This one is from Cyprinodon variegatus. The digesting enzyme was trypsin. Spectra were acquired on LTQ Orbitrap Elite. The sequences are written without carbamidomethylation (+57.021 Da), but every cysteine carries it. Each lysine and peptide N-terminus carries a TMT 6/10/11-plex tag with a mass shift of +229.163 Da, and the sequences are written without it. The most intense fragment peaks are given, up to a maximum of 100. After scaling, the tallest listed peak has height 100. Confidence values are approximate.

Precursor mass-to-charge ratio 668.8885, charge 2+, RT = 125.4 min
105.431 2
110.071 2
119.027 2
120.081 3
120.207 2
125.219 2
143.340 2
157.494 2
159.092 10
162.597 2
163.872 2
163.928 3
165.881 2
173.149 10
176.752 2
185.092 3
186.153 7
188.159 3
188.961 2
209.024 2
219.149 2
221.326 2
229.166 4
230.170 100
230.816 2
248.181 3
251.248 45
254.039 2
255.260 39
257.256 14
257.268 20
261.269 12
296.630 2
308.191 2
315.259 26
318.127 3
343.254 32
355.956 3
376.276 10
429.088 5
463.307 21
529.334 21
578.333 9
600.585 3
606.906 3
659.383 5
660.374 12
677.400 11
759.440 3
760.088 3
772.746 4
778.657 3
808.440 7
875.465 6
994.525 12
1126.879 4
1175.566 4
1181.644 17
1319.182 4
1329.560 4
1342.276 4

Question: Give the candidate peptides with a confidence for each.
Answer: IWMVDSK (confidence 99%)

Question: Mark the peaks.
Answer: 230.170 -> tag ion, 343.254 -> b_1, 315.259 -> a_1, 463.307 -> y_2, 529.334 -> b_2, 994.525 -> y_6, 660.374 -> b_3, 677.400 -> y_4, 376.276 -> y_1, 159.092 -> imm. W, 578.333 -> y_3, 808.440 -> y_5, 759.440 -> b_4

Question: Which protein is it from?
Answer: Malic enzyme (A0A3Q2D2X0), residues 337 to 343; it is shared, with other genes numbering 5.